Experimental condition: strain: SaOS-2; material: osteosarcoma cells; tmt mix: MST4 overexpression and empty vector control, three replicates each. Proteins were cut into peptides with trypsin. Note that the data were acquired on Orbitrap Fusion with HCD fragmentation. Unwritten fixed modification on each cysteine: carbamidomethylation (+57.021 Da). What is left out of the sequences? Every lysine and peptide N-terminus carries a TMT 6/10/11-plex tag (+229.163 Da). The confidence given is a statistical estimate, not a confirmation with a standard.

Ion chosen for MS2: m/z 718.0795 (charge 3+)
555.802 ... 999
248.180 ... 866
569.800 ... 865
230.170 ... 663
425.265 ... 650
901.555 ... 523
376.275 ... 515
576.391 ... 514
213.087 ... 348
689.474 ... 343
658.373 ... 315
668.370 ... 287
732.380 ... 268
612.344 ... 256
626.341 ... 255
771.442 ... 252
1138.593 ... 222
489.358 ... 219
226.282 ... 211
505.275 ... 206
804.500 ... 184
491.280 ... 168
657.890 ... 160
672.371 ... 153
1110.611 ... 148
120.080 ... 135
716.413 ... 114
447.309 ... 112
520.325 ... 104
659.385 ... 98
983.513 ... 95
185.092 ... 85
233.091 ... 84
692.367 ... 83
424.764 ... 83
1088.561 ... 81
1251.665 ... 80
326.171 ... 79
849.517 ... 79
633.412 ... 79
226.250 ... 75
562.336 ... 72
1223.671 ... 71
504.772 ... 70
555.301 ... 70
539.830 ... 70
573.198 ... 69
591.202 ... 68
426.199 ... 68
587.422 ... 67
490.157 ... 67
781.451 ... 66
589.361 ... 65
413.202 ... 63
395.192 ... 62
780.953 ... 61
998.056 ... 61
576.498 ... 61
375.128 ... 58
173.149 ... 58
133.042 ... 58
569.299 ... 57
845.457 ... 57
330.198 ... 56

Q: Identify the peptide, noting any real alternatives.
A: KFDCELPDISLK
Confidence in the match: 0.99

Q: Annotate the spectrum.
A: 120.08 [imm. F]; 133.04 [imm. C(cam)]; 185.09 [int. PD-CO]; 213.09 [int. PD]; 230.17 [intact tag]; 326.17 [int. LPD]; 376.28 [y1]; 413.20 [int. PDIS]; 425.27 [b3(2+)]; 489.36 [y2]; 505.28 [b4(2+)]; 569.80 [b5(2+)]; 576.39 [y3]; 587.42 [b1]; 626.34 [b6(2+)]; 689.47 [y4]; 732.38 [b8(2+)]; 804.50 [y5]; 849.52 [b3]; 901.56 [y6]; 1138.59 [b5]; 1251.67 [b6]

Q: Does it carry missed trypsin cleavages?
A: n = 1; after K1.

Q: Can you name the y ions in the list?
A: y1, y2, y3, y4, y5 and y6.

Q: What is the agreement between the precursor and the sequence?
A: The mass error is -2.4 ppm, as the calculated m/z is 718.0812.